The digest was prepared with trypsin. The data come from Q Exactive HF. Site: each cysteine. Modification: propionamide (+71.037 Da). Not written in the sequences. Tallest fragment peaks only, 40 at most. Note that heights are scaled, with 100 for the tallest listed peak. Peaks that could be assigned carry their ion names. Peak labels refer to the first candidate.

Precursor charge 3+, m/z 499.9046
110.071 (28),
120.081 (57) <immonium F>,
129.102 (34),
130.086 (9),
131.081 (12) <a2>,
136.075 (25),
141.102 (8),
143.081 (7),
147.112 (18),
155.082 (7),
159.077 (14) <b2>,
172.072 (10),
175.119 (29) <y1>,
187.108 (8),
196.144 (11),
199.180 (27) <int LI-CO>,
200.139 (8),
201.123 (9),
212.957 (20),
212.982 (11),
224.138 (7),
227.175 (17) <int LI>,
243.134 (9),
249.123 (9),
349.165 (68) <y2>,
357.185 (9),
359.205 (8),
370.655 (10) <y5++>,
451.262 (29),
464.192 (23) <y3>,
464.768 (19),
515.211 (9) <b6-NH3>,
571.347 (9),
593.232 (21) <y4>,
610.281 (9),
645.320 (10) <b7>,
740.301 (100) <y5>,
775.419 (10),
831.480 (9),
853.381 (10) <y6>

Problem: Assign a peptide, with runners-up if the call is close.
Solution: ASSTANLIFEDCR [confident, 99%]